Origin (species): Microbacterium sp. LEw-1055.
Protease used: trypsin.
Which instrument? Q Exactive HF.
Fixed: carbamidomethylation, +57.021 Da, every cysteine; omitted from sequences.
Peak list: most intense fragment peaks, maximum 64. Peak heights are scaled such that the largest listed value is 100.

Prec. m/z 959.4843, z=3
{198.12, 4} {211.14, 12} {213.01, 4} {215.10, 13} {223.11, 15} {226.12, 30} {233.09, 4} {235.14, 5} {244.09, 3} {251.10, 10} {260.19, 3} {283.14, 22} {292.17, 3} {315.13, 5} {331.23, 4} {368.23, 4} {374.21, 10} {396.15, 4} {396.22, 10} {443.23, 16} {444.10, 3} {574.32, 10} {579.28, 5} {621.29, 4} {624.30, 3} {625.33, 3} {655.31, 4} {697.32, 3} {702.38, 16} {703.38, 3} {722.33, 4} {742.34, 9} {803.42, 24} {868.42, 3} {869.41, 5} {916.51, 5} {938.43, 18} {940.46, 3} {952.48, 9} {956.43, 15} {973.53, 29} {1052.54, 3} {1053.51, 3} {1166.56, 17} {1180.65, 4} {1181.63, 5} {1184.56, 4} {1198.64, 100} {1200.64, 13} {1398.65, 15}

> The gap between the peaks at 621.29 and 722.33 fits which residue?
The gap comes to 101.04. The residue that fits is threonine (T), residue mass 101.05.

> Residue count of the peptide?
26 residues.

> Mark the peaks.
260.19 y2 +LK
331.23 y3 +A
574.32 y5 +NE
702.38 y7 +GA
803.42 y8 +T
916.51 y9 +L
973.53 y10 +G
1198.64 y12 +PQ
215.10 b2 +DV
621.29 b5 +YKD
722.33 b6 +T
869.41 b7 +F
956.43 b8 +S
1053.51 b9 +P
1166.56 b10 +L
952.48 b16²⁺
1180.65 y12-H2O
1181.63 y12-NH3
938.43 b8-H2O
1398.65 b12-H2O
198.12 internal PQ-CO
211.14 internal PL
223.11 internal YS-CO
226.12 internal PQ
233.09 internal YS-H2O
244.09 internal NE
251.10 internal YS
283.14 internal PQG
292.17 internal YK
315.13 internal ANE
374.21 internal PLY
396.22 internal PQGL
624.30 internal PLYSY

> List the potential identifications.
DVYKDTFSPLYSYVPQGLTGANEALK (almost certain, 99%)

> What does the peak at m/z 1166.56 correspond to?
The peak at m/z 1166.56 belongs to b10, i.e. the first 10 residues (DVYKDTFSPL), charge 1+.

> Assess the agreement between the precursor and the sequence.
The calculated value is m/z 959.4833, and the resulting error is +1.1 ppm.